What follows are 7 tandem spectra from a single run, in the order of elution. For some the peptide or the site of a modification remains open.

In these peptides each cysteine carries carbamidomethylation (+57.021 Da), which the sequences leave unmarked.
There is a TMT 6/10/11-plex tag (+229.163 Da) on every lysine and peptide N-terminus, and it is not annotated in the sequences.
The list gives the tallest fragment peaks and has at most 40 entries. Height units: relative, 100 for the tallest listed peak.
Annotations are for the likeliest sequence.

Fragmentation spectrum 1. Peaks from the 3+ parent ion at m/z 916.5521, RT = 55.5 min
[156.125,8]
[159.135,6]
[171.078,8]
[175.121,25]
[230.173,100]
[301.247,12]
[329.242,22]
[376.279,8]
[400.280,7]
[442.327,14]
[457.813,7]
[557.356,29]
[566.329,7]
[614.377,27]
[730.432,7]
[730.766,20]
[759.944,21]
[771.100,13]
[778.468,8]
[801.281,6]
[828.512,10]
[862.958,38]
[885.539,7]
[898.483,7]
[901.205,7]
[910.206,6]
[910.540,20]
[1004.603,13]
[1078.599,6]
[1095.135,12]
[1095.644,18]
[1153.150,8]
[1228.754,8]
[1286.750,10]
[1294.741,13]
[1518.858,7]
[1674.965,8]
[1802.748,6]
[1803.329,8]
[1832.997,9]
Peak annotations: 175.121 -> y1 +R | 759.944 -> y11 2+ | 1095.135 -> y15 2+ | 730.432 -> y15 3+ | 329.242 -> b1 +V | 442.327 -> b2 +I | 557.356 -> b3 +D | 457.813 -> b4 2+ +K | 614.377 -> b7 2+ +PTD | 778.468 -> b10 2+ +TLN | 885.539 -> b12 2+ +IT | 1286.750 -> y9-H2O | 301.247 -> a1 | 910.206 -> prec-NH3 3+ | 230.173 -> tag ion | 730.766 -> y15 3+ M+1 | 910.540 -> prec-NH3 3+ M+1 | 1095.644 -> y15 2+ M+1
Candidates: {"VIDKPTDTLNITKEEVSR picked at isotope +2": "strong, 85%"}
Share of listed intensity explained: 63%; Order not fixed by the main ion series: P5-D7, T8-N10, I11-T12, K13-S17

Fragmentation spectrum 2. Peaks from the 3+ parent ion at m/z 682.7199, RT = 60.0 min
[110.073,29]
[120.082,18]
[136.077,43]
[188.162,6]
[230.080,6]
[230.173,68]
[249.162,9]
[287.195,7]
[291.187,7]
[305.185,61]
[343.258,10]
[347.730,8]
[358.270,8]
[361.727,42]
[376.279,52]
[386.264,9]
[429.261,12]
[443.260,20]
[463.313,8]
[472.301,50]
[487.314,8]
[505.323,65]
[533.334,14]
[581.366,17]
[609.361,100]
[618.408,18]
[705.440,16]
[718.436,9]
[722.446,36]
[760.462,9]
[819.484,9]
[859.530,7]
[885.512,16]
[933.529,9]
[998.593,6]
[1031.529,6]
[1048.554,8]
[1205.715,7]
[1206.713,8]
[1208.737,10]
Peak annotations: 376.279 -> y1 +K | 505.323 -> y2 +E | 618.408 -> y3 +I | 705.440 -> y4 +S | 819.484 -> y5 +N | 933.529 -> y6 +N | 1048.554 -> y7 +N[+0.9840] | 343.258 -> b1 +L | 472.301 -> b2 +E | 609.361 -> b3 +H | 305.185 -> b3 2+ | 722.446 -> b4 +L | 361.727 -> b4 2+ | 885.512 -> b5 +Y | 443.260 -> b5 2+ | 998.593 -> b6 +L | 358.270 -> y1-H2O | 487.314 -> y2-H2O | 1031.529 -> y7-NH3 | 581.366 -> a3 | 230.080 -> internal N[+0.9840]N | 110.073 -> immonium H | 136.077 -> immonium Y | 230.173 -> tag ion
Candidates: {"LEHLYLN[+0.9840]NNSIEK": "moderate, 80%", "LEHLYLNN[+0.9840]NSIEK": "very weak, 15%"}

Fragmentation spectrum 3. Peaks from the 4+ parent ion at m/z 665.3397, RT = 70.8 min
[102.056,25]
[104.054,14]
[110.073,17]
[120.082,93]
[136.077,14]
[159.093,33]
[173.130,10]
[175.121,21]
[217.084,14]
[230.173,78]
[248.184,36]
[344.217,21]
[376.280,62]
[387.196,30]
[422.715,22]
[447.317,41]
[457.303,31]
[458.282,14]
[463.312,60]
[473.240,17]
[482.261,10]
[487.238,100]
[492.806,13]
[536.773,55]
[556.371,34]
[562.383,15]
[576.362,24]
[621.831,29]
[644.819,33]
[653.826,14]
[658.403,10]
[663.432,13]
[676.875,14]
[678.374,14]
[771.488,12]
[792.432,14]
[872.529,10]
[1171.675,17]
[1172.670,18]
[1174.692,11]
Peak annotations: 376.280 -> y1 +K | 447.317 -> y2 +A | 576.362 -> y3 +E | 792.432 -> y5 +SE | 482.261 -> b2 +N[+0.9840]H | 387.196 -> b4 2+ +YQ | 422.715 -> b5 2+ +A | 487.238 -> b6 2+ +E | 536.773 -> b7 2+ +V | 653.826 -> b9 2+ +FS | 644.819 -> b9-H2O 2+ | 217.084 -> internal ES | 102.056 -> immonium E | 110.073 -> immonium H | 120.082 -> immonium F | 136.077 -> immonium Y | 230.173 -> tag ion
Candidates: {"N[+0.9840]HYQAEVFSVNFAESEEAK": "weak, 60%", "NHYQ[+0.9840]AEVFSVNFAESEEAK": "very weak, 5%"}

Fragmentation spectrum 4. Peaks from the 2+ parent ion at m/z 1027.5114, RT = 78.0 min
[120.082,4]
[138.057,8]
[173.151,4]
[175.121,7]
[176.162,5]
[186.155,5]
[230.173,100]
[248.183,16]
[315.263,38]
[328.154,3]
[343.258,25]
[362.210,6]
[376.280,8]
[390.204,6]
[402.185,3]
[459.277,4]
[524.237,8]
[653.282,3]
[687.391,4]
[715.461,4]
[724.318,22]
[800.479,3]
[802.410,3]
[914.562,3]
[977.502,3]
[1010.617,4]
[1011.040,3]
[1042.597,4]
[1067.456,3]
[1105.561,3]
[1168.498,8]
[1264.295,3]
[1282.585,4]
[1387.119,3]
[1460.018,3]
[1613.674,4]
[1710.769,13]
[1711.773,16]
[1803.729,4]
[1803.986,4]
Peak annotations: 175.121 -> y1 +R | 524.237 -> y4 +MMS | 653.282 -> y5 +E | 724.318 -> y6 +A | 1067.456 -> y9 +VED | 1168.498 -> y10 +T | 1710.769 -> y15 | 343.258 -> b1 +I | 315.263 -> a1 | 230.173 -> tag ion | 1711.773 -> y15 M+1
Candidates: {"IPTACITVEDAEMMSR picked at isotope +1": "very strong, 99%"}
Share of listed intensity explained: 65%; Order not fixed by the main ion series: P2-I6, V8-D10, M13-S15

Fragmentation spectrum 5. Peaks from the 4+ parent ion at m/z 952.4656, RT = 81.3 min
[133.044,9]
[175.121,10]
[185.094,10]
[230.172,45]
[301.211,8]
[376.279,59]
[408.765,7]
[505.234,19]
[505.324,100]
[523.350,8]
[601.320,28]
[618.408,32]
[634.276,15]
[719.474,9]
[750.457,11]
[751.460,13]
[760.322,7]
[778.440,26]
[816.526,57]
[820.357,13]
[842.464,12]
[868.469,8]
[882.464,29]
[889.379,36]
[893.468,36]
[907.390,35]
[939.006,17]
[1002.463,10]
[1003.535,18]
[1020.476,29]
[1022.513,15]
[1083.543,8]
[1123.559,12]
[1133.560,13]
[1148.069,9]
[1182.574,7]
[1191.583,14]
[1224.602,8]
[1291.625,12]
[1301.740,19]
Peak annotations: 376.279 -> y1 +K | 505.324 -> y2 +E | 618.408 -> y3 +I | 778.440 -> y4 +C | 893.468 -> y5 +D | 1022.513 -> y6 +E | 1123.559 -> y7 +T | 1224.602 -> y8 +T | 505.234 -> b2 +CD | 634.276 -> b3 +E | 820.357 -> b4 +W | 907.390 -> b5 +S | 1020.476 -> b6 +I | 1133.560 -> b7 +I | 882.464 -> b11 2+ | 939.006 -> b12 2+ +I | 1003.535 -> b13 2+ +E | 1083.543 -> b14 2+ +C | 1148.069 -> b15 2+ +E | 1191.583 -> b16 2+ +S | 1291.625 -> b18 2+ +AE | 889.379 -> b5-H2O | 1002.463 -> b6-H2O | 1182.574 -> b16-H2O 2+ | 133.044 -> immonium C(cam) | 230.172 -> tag ion
Candidates: {"CDEWSIISEGKIECESAETTEDCIEK picked at isotope +1": "very strong, 99%"}
Share of listed intensity explained: 75%; Order not fixed by the main ion series: C1-D2, S8-K11, A17-E18

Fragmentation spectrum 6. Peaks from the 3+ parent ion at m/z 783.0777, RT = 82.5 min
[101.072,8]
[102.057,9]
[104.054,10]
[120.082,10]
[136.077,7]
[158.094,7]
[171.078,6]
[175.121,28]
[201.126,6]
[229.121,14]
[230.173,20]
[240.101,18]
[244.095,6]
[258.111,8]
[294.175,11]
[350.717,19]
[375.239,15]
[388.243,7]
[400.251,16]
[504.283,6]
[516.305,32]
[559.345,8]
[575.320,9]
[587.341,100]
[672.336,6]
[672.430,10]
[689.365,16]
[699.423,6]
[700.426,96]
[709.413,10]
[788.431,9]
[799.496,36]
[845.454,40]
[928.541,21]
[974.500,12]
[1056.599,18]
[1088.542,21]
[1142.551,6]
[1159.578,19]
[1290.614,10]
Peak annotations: 175.121 -> y1 +R | 375.239 -> y3 +SI | 504.283 -> y4 +E | 575.320 -> y5 +A | 689.365 -> y6 +N | 788.431 -> y7 +V | 845.454 -> y8 +G | 974.500 -> y9 +E | 1088.542 -> y10 +N | 1159.578 -> y11 +A | 1290.614 -> y12 +M | 388.243 -> b2 +SA | 516.305 -> b3 +Q | 587.341 -> b4 +A | 700.426 -> b5 +L | 799.496 -> b6 +V | 928.541 -> b7 +E | 1056.599 -> b8 +Q | 158.094 -> y1-NH3 | 672.336 -> y6-NH3 | 1142.551 -> y11-NH3 | 559.345 -> a4 | 672.430 -> a5 | 201.126 -> internal SI | 229.121 -> internal VE | 240.101 -> internal EQ-H2O | 244.095 -> internal NE | 258.111 -> internal EQ | 101.072 -> immonium Q | 102.057 -> immonium E | 104.054 -> immonium M | 230.173 -> tag ion
Candidates: {"SAQALVEQMANEGVNAESIR picked at isotope +1": "very strong, 99%"}
Share of listed intensity explained: 88%; Order not fixed by the main ion series: S1-A2, S18-I19

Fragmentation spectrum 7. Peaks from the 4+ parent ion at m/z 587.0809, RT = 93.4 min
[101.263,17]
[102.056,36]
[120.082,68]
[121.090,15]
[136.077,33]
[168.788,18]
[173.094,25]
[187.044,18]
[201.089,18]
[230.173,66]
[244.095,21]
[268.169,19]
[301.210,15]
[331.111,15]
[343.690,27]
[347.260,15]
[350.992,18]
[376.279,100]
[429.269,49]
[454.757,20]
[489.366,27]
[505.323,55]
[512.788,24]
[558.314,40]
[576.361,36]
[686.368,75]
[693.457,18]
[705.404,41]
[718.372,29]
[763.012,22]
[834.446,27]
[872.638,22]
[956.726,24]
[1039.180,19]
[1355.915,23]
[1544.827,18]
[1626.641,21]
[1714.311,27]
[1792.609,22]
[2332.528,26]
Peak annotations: 376.279 -> y1 +K | 505.323 -> y2 +E | 576.361 -> y3 +A | 705.404 -> y4 +E | 834.446 -> y5 +E | 301.210 -> b1 +A | 429.269 -> b2 +Q | 558.314 -> b3 +E | 686.368 -> b4 +Q | 102.056 -> immonium E | 230.173 -> tag ion
Candidates: {"AQEQLATALQNLEEAEK picked at isotope +1": "very strong, 98%"}
Share of listed intensity explained: 45%; Order not fixed by the main ion series: L5-L12

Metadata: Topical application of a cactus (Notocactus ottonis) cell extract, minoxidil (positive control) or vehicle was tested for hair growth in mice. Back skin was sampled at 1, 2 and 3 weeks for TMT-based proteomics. Experimental condition: organism: Mus musculus; material: skin; treatment: vehicle (propylene glycol, ethanol, water); time: 1 week; fraction: 4. The digest was prepared with trypsin. Fragmentation: HCD; instrument: Q Exactive.